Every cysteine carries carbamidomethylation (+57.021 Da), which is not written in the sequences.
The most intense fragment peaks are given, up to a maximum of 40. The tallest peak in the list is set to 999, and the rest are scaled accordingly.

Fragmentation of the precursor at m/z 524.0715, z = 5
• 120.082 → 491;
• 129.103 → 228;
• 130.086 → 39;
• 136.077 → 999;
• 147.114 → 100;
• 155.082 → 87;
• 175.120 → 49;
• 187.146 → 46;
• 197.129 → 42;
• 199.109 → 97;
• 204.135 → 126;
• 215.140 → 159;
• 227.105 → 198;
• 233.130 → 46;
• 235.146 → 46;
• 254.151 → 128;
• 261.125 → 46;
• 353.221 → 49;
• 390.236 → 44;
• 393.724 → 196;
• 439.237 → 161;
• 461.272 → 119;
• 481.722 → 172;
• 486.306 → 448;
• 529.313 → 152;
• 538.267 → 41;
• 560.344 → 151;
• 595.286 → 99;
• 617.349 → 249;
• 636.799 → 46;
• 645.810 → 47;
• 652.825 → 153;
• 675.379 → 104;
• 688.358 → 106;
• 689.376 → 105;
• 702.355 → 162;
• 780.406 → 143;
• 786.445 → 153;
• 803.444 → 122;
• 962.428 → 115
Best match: HGHVDYDKVPGVVYTYPEVASVGK
Assignment confidence: very likely
Modifications: none; Elemental formula: C120H178N30O36; Monoisotopic mass: 2615.3020 Da; Backbone bonds with an ion: 9 of 23; Observed mass: 2615.321 Da; Residues the ladder does not order: H1-V12, Y14-Y16, S21-V22
Peak labels: [(129.103, "y(1)-H2O+"), (130.086, "y(1)-NH3+"), (136.077, "immonium Y"), (147.114, "y(1)+"), (204.135, "y(2)+"), (254.151, "VPG internal"), (353.221, "VPGV internal"), (390.236, "y(4)+"), (393.724, "y(8)++"), (461.272, "y(5)+"), (560.344, "y(6)+"), (652.825, "b(12)++"), (689.376, "y(7)+"), (702.355, "b(13)++"), (786.445, "y(8)+")]

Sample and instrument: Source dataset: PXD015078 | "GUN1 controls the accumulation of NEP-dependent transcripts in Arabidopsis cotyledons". Organism: Arabidopsis thaliana. Sample details: strain: Col-0; genotype: wild type; material: seedlings (cotyledons); treatment: lincomycin; time: 6 days after sowing; extract: soluble protein fraction. Protease: trypsin. Instrument | Q Exactive.